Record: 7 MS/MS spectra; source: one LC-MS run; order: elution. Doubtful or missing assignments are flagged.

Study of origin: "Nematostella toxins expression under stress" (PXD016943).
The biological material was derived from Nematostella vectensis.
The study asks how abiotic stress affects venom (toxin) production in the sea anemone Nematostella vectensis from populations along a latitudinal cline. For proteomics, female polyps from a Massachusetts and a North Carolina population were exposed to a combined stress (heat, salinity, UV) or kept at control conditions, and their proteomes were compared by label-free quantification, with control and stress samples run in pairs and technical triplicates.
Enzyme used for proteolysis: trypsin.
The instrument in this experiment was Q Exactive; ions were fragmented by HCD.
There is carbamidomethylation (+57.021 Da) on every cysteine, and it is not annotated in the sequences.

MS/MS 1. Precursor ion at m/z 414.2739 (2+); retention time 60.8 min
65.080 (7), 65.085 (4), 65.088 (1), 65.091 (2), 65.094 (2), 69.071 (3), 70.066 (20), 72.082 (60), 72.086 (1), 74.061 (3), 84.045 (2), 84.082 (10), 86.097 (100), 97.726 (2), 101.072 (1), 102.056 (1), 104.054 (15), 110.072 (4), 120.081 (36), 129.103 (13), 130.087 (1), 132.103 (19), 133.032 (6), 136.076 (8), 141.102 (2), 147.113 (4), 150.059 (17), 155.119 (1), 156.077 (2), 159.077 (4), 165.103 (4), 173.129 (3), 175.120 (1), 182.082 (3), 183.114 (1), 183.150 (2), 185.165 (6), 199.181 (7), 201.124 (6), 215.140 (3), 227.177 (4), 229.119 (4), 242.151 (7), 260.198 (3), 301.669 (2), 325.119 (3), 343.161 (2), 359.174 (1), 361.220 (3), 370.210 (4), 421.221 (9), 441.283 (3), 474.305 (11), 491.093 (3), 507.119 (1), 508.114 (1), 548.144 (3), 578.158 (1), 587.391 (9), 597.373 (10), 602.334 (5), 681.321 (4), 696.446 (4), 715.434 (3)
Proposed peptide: no peptide assigned

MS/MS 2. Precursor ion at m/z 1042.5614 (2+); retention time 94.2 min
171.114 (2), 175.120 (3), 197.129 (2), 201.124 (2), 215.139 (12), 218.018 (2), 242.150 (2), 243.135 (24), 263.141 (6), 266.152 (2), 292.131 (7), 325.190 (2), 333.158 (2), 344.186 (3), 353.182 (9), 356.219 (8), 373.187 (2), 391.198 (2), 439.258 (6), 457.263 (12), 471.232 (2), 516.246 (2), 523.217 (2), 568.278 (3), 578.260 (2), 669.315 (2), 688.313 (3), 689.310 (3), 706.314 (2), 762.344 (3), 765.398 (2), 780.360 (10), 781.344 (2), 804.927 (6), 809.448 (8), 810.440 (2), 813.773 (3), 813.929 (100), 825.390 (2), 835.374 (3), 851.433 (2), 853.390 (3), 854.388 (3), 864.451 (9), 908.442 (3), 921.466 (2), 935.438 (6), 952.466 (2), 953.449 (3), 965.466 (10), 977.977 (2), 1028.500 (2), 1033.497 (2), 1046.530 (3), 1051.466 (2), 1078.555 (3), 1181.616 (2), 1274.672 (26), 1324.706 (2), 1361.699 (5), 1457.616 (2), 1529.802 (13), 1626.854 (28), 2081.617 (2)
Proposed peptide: LEITPPASPVLGGSSSVSQTR at M+1 [99%]
Modifications: none
Share of listed intensity explained: 72%
Source protein: Lamin (NEMVEDRAFT_v1g170348, A7SGD1)
Residues: 399-419
Protein's organism: Nematostella vectensis
Ions assigned: int LG = 171.11, y1+ = 175.12, int PV = 197.13, a2+ = 215.14, b2+ = 243.14, int PPA = 266.15, int PPAS = 353.18, b3+ = 356.22, b4-H2O+ = 439.26, b4+ = 457.26, y16++ = 765.40, y17-H2O++ = 804.93, b8+ = 809.45, y17++ = 813.93, y8+ = 851.43, y18++ = 864.45, y9+ = 908.44, y10+ = 965.47, y11+ = 1078.56, y13+ = 1274.67, y14+ = 1361.70, y16+ = 1529.80, y17+ = 1626.85

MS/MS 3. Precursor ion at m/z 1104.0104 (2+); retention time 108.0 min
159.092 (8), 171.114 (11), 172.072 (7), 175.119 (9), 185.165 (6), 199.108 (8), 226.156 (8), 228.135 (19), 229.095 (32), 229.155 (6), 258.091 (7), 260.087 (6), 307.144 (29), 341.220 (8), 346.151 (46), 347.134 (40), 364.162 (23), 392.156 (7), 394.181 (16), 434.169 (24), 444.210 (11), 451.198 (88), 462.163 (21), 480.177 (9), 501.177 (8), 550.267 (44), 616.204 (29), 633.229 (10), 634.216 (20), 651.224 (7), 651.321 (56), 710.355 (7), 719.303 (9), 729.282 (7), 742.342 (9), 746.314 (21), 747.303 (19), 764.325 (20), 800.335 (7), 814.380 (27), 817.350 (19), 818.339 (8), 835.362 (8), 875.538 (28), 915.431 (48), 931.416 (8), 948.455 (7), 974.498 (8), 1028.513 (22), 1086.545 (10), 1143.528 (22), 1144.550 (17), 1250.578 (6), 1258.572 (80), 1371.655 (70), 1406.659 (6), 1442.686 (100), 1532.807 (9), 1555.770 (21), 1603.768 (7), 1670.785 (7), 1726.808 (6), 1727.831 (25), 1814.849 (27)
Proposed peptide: GNGYSGDIAIDDITYTVGSCK at M+1 [99%]
Modifications: only the fixed ones
Share of listed intensity explained: 71%
Source protein: Uncharacterized protein (NEMVEDRAFT_v1g198667, A7RL30)
Residues: 1872-1892
Protein's organism: Nematostella vectensis
Ions assigned: b2+ = 172.07, b3+ = 229.10, int SGD = 260.09, y2+ = 307.14, a4+ = 364.16, b4+ = 392.16, y3+ = 394.18, y4-NH3+ = 434.17, y4+ = 451.20, b5-NH3+ = 462.16, y5+ = 550.27, b7-H2O+ = 633.23, b7-NH3+ = 634.22, y6+ = 651.32, b8-H2O+ = 746.31, b8-NH3+ = 747.30, b8+ = 764.33, y7+ = 814.38, b9-H2O+ = 817.35, b9-NH3+ = 818.34, b9+ = 835.36, y8+ = 915.43, b10-NH3+ = 931.42, b10+ = 948.46, y9+ = 1028.51, y10+ = 1143.53, y11+ = 1258.57, y12+ = 1371.66, y13+ = 1442.69, y14+ = 1555.77, y15+ = 1670.79, y16+ = 1727.83, y17+ = 1814.85

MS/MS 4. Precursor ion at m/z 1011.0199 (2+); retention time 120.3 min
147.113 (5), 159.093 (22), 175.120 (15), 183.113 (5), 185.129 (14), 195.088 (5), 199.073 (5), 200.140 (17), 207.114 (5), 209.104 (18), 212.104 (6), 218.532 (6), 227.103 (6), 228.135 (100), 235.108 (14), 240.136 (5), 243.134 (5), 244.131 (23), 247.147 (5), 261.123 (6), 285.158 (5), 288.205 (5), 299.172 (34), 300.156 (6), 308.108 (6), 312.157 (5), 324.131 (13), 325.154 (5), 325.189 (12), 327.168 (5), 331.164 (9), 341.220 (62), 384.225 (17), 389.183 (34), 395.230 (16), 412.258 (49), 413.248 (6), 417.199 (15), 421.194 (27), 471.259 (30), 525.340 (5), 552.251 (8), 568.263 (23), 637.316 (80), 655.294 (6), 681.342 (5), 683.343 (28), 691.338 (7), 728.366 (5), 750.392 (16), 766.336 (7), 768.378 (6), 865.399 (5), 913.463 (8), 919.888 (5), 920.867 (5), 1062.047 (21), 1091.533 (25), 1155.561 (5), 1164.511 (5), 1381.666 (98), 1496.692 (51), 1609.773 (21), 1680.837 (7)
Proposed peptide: LNLAIDPENQYLPAYMR [99%]
Modifications: none
Share of listed intensity explained: 60%
Source protein: Tropomodulin (NEMVEDRAFT_v1g102755, A7S397)
Residues: 35-51
Protein's organism: Nematostella vectensis
Ions assigned: y1+ = 175.12, int LA = 185.13, a2+ = 200.14, int AY-CO = 207.11, int PE = 227.10, b2+ = 228.14, int AY = 235.11, int NLA = 299.17, int AID = 300.16, b3+ = 341.22, b4-NH3+ = 395.23, b4+ = 412.26, b5+ = 525.34, y5+ = 637.32, y11++ = 691.34, y6+ = 750.39, y7+ = 913.46, b10-NH3+ = 1091.53, y9+ = 1155.56, y11+ = 1381.67, y12+ = 1496.69, y13+ = 1609.77

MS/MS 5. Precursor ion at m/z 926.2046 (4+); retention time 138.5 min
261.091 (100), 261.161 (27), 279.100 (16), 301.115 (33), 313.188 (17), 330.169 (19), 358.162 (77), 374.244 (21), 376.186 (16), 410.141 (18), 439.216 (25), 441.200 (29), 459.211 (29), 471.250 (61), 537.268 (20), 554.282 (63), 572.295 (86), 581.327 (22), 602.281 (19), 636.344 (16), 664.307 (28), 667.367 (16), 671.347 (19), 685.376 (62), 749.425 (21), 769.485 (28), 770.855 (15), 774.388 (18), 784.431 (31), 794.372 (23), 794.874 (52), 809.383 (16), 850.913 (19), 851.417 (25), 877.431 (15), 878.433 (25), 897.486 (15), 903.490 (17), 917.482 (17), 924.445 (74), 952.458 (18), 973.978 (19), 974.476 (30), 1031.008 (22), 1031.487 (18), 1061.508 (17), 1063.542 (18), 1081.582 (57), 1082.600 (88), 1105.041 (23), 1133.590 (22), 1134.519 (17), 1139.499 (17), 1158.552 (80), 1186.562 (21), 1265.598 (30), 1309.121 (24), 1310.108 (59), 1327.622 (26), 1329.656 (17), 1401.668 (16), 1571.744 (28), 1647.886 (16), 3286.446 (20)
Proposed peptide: TLDELIVNGESGTYDFVFIDADKPSQMIYYEK at M+1 [95%]
Modifications: none
Share of listed intensity explained: 51%
Source protein: Caffeoyl-CoA O-methyltransferase (NEMVEDRAFT_v1g25565, A7RZ56)
Residues: 60-91
Protein's organism: Nematostella vectensis
Ions assigned: int NGE = 301.12, int KPS = 313.19, b3+ = 330.17, int LDE = 358.16, int FID = 376.19, y3+ = 439.22, b4-H2O+ = 441.20, b4+ = 459.21, b5-H2O+ = 554.28, b5+ = 572.30, y4+ = 602.28, b6-H2O+ = 667.37, b6+ = 685.38, b7+ = 784.43, y13++ = 794.37, y13++ 13C = 794.87, y14++ = 850.91, y14++ 13C = 851.42, y15++ = 924.45, y16++ = 973.98, y7+ = 974.48, y8+ = 1061.51, y18++ = 1105.04, y9+ = 1158.55, y19++ = 1186.56, y21++ = 1265.60, y22++ = 1309.12, b13+ = 1329.66, y11+ = 1401.67

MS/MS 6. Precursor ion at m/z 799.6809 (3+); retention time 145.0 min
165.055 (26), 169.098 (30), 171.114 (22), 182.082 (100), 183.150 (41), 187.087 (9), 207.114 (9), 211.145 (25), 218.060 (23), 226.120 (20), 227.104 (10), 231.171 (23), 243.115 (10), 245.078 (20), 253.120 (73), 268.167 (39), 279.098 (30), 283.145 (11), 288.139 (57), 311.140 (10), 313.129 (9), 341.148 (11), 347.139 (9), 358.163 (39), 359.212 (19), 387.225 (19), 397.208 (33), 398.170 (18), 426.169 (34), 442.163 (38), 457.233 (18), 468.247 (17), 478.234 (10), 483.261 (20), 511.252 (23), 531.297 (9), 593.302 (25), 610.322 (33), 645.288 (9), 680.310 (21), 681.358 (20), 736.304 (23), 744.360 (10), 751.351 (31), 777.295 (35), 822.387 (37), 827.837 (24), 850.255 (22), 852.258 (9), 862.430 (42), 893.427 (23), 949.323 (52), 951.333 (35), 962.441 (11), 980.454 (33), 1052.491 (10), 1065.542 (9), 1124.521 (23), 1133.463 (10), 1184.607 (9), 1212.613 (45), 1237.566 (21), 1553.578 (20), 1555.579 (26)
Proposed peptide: VTGTGTYHYM(+15.99)CSRN(+0.98)NNFSNR at M+1 [30%]
Ions assigned: y6+ = 751.35, b9-H2O+ = 962.44, b9+ = 980.45

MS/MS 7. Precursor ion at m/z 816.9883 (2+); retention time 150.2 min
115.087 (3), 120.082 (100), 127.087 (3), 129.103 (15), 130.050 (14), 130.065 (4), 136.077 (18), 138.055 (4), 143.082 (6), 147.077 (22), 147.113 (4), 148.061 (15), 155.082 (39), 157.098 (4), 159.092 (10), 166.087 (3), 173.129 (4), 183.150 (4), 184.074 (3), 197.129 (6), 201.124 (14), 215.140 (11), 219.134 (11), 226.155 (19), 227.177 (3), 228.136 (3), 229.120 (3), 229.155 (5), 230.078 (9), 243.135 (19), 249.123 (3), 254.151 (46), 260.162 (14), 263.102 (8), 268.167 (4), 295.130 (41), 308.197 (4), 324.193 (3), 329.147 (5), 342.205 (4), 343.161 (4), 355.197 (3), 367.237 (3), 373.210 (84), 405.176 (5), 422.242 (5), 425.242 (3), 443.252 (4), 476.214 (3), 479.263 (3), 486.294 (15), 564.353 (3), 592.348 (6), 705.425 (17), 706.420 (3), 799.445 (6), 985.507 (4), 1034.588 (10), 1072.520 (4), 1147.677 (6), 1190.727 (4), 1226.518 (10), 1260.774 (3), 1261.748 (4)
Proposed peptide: ELVTPPLNGLILPGVT [90%]
Modifications: none
Share of listed intensity explained: 37%
Source protein: Branched-chain-amino-acid aminotransferase (v1g246094, A7SLW1)
Residues: 293-308
Protein's organism: Nematostella vectensis
Ions assigned: y2-H2O+ = 201.12, a2+ = 215.14, y2+ = 219.13, b2+ = 243.14, int PGV = 254.15, int LPG = 268.17, int PPL = 308.20, b3-H2O+ = 324.19, b3+ = 342.21, y4-H2O+ = 355.20, int LPGV = 367.24, y4+ = 373.21, int PPLN = 422.24, b4-H2O+ = 425.24, b4+ = 443.25, int PPLNG = 479.26, y5+ = 486.29, int PPLNGL = 592.35, b10+ = 1034.59, b11+ = 1147.68, y12+ = 1190.73, b12+ = 1260.77